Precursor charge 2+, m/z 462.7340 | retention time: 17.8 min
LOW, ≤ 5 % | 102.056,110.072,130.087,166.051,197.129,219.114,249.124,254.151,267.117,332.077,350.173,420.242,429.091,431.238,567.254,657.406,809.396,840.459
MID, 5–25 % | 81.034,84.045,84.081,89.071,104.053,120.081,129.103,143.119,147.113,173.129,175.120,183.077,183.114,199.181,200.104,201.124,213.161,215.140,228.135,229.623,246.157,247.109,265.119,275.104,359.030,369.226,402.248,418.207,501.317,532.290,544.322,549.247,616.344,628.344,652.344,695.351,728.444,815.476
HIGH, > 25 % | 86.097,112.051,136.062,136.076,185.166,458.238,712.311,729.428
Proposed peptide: LVYMGDAR
Chance of being right: 98%
Modified residues: none | Precursor error: -0.0 ppm | Share of listed intensity explained: 36% | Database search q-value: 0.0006 | Order not shown by the fragments: L1-V2, G5-D6
What each peak is: 175.120 -> y(1), 246.157 -> y(2), 418.207 -> y(4), 549.247 -> y(5), 712.311 -> y(6), 213.161 -> b(2), 185.166 -> a(2), 86.097 -> L/I immonium, 104.053 -> M immonium, 136.076 -> Y immonium
Likely co-fragmented peptide: INYYPPR/2 at m/z 461.74, with 228.135 -> b(2), 369.226 -> y(3), 532.290 -> y(4), 695.351 -> y(5), 809.396 -> y(6)

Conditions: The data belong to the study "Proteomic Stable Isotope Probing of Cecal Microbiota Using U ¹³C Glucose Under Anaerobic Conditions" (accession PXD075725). Conditions of this sample: organism: mouse cecal microbiota; treatment: 100% U-13C glucose labelling; medium: deoxygenated M9 medium with 0.3 g/L sodium thioglycolate; setting: anaerobic incubation. Digestion of the proteins employed trypsin. The instrument was Orbitrap Fusion Lumos, and the fragmentation method was HCD.